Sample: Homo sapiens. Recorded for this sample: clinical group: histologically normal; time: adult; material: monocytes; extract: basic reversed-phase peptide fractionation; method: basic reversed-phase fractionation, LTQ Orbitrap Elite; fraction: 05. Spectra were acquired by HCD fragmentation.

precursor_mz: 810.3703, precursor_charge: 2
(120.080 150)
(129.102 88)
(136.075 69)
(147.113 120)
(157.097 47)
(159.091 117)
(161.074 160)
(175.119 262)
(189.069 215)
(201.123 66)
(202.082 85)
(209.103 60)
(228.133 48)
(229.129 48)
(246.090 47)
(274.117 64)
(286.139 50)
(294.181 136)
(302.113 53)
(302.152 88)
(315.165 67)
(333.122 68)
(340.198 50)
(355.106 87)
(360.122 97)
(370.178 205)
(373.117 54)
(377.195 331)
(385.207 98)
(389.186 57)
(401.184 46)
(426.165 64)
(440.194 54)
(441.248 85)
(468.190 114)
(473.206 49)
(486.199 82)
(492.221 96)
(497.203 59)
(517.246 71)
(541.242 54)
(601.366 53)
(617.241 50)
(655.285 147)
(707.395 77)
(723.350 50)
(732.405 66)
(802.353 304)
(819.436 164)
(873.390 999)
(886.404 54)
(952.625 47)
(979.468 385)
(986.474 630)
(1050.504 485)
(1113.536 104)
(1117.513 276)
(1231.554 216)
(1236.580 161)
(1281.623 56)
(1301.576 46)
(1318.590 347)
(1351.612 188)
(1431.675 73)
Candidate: GMLSNMIAFYDMAR
Estimated confidence: 99%
Modifications: none | Monoisotopic mass: 1618.7306 Da | Backbone bonds with an ion: 11 of 13 | Protein match: V-type proton ATPase catalytic subunit A (ATP6V1A, P38606) | Position in protein: 539-552 | Order not shown by the fragments: G1-M2, M12-A13
Interpreted peaks: 120.080 [imm F]; 136.075 [imm Y]; 161.074 [a2]; 175.119 [y1]; 189.069 [b2]; 201.123 [LS internal]; 202.082 [SN internal]; 229.129 [y2-NH3]; 246.090 [NM internal]; 302.152 [b3]; 315.165 [LSN internal]; 333.122 [SNM internal]; 377.195 [y3]; 389.186 [b4]; 426.165 [FYD internal]; 486.199 [b5-NH3]; 492.221 [y4]; 497.203 [AFYD internal]; 617.241 [b6-NH3]; 655.285 [y5]; 802.353 [y6]; 873.390 [y7]; 986.474 [y8]; 1117.513 [y9]; 1231.554 [y10]; 1318.590 [y11]; 1431.675 [y12]